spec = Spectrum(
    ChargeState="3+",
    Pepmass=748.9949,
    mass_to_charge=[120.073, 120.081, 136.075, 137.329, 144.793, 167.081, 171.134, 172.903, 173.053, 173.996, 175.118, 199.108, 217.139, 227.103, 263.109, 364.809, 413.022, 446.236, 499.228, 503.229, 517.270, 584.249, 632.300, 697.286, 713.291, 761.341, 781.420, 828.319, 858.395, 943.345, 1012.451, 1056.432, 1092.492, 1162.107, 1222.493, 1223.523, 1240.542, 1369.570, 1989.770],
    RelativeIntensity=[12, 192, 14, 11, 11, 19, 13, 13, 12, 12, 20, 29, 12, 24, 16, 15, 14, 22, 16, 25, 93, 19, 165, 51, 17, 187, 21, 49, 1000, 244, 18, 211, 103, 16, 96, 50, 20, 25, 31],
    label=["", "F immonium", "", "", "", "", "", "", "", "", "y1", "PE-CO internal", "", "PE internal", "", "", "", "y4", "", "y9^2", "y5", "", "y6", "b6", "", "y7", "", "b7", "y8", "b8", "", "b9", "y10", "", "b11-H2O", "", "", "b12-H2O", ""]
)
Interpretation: DDIESHMDLPSFPEDAEAAR
P(correct): 0.99
Chemical formula: C94H141N25O37S; Matched intensity: 87%; Protein: Uncharacterized protein LOC113500728 isoform X1 (LOC113500728, A0A7E5WB46); Residues: 83-102; Order not fixed by the main ion series: D1-H6, E17-A19

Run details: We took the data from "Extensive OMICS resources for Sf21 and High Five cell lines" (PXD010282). The study's record names Spodoptera frugiperda and Trichoplusia ni. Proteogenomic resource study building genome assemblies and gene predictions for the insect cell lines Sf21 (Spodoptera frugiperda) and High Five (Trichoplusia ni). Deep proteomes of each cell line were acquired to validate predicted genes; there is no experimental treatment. The sample: strain: High Five; material: cells; extract: tryptic peptides, high pH reversed-phase prefractionated; method: MaxQuant Andromeda peak list, HCD FTMS. Proteolysis was carried out with trypsin. Charge deconvolution was applied to those fragments whose charge was readable.